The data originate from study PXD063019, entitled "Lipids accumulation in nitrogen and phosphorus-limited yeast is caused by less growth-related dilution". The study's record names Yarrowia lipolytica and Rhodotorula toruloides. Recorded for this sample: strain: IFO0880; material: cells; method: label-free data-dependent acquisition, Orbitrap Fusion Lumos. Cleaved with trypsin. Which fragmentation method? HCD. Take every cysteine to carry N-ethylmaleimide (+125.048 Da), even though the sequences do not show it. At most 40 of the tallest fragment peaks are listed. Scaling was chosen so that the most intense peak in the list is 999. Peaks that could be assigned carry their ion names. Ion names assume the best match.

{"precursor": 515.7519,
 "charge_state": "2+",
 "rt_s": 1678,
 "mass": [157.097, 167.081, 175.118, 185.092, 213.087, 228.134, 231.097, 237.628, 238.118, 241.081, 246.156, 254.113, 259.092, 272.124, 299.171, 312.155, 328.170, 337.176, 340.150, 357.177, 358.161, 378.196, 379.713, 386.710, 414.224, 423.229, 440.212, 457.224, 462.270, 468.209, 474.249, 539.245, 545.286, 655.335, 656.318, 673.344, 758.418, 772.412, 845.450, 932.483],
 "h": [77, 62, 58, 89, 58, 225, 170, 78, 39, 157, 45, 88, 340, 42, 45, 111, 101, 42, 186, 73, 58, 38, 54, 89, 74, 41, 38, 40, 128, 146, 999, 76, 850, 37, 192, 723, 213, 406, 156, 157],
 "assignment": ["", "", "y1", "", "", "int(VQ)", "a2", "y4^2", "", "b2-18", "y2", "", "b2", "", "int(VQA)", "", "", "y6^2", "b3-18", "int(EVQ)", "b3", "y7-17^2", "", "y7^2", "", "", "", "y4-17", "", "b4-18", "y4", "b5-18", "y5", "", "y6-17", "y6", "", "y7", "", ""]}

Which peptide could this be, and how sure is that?
EEVQAPMAR
Certainty: near certain, 99%

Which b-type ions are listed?
b2 and b3.

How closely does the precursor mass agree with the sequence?
theoretical_mz=515.7529; error=-2.0 ppm.